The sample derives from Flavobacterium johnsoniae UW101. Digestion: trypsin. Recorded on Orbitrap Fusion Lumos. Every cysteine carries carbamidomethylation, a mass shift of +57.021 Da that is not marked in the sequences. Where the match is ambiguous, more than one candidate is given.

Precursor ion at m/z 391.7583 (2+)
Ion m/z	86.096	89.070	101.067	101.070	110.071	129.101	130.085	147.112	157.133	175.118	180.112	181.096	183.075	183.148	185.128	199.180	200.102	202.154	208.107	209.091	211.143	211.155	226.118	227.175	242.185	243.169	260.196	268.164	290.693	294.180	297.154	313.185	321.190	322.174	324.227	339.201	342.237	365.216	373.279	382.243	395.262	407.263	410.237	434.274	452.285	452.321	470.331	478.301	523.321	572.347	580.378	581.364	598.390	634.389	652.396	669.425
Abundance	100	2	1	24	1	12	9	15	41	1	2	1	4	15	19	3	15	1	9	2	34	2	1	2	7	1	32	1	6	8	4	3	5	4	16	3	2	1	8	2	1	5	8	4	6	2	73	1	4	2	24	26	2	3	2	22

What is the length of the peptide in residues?
7 residues long.

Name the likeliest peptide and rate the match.
LAQPLLK [very strong]

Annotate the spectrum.
- imm(L/I), 86.096
- imm(Q), 101.070
- y1-H2O+, 129.101
- y1-NH3+, 130.085
- y1+, 147.112
- a2+, 157.133
- PL-CO internal, 183.148
- b2+, 185.128
- LL-CO internal, 199.180
- AQ internal, 200.102
- PL internal, 211.143
- QP internal, 226.118
- LL internal, 227.175
- y2-H2O+, 242.185
- y2-NH3+, 243.169
- y2+, 260.196
- AQP internal, 297.154
- b3+, 313.185
- PLL internal, 324.227
- QPL internal, 339.201
- y3+, 373.279
- a4+, 382.243
- b4+, 410.237
- QPLL internal, 452.285
- y4-H2O+, 452.321
- y4+, 470.331
- b5+, 523.321
- y5-NH3+, 581.364
- y5+, 598.390
- y6-NH3+, 652.396
- y6+, 669.425

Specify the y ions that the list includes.
y1, y2, y3, y4, y5 and y6.

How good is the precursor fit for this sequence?
Theoretical m/z = 391.7604, thus error = -5.3 ppm.

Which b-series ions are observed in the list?
b2, b3, b4 and b5.